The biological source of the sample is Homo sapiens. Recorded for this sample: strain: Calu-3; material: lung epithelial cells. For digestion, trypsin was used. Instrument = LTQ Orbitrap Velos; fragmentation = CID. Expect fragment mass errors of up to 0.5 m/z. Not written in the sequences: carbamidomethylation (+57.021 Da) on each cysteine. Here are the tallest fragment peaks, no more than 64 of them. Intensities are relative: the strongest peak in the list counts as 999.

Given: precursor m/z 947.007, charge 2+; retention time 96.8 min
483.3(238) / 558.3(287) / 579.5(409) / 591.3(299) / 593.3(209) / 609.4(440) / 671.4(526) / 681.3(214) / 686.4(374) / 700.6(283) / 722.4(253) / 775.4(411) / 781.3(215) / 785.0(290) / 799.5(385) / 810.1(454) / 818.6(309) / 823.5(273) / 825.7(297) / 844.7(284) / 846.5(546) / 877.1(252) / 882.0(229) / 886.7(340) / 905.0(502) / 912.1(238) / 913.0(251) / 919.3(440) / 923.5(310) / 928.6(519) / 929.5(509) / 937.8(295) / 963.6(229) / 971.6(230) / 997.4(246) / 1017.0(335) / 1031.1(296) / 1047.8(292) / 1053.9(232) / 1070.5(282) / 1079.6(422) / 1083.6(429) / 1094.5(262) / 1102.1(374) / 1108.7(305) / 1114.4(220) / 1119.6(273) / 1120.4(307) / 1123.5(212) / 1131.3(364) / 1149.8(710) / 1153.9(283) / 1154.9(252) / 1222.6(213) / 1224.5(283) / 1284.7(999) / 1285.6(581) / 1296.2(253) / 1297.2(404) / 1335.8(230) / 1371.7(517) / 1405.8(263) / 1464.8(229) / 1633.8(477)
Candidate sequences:
1) VDTLEIQGDVTLSYVQI: 99%
PTMs: none | Molecular formula: C84H137N19O30 | Cleavages seen: 10 of 16 | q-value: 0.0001 | Protein match: Galectin-4 (LGALS4, P56470) | Protein positions: 307-323 | Protein's organism: Homo sapiens | Measured neutral mass: 1891.999 Da | Stretches of unproven order: V1-L4, G8-D9, Y14-V15, Q16-I17
Peak labels:
m/z 609.4: y5
m/z 722.4: y6
m/z 823.5: y7
m/z 1094.5: y10
m/z 1222.6: y11
m/z 1335.8: y12
m/z 1464.8: y13
m/z 558.3: b5
m/z 671.4: b6
m/z 799.5: b7
m/z 971.6: b9
m/z 1070.5: b10
m/z 1284.7: b12
m/z 1371.7: b13
m/z 1633.8: b15
m/z 591.3: y5-H2O
m/z 1285.6: b12 isotope